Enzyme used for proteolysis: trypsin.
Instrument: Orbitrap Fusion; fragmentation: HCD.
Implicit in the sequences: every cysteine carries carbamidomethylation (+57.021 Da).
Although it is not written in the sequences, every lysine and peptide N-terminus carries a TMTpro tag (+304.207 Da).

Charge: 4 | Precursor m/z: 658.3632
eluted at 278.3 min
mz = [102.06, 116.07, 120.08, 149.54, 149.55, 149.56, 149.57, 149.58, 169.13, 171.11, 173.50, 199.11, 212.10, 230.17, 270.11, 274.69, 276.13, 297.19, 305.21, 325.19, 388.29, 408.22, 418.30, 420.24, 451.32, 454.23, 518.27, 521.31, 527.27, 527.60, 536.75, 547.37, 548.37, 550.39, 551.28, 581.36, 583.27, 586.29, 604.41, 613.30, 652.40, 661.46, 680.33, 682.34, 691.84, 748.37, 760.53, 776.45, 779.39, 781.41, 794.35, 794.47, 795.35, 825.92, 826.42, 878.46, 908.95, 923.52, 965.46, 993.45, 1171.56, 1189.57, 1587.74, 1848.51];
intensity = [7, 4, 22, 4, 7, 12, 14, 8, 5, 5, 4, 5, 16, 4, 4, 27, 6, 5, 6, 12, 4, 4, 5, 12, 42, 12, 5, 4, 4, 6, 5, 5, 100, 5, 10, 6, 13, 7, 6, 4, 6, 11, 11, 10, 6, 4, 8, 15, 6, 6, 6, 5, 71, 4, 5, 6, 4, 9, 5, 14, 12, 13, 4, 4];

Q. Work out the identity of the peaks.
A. y1 +K = 451.32; y2 +P = 548.37; y2++ = 274.69; y3 +L = 661.46; y4 +V = 760.53; b1 +D = 420.24; b2 +M = 551.28; b3 +E = 680.33; b4 +D = 795.35; b6 +PT = 993.45; b8 +PV = 1189.57; b8-H2O = 1171.56; a6 = 965.46; int PT-CO = 171.11; int PT = 199.11; int PN = 212.10; int PNI = 325.19; int PVPN = 408.22; int PNIE = 454.23; int PVPNI = 521.31; int PNIEE = 583.27; int PNIEEV = 682.34; imm. E = 102.06; cleaved tag = 305.21

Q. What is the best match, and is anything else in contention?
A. {"DMEDPTPVPNIEEVVLPK": "99%"}

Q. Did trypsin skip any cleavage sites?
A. No missed sites.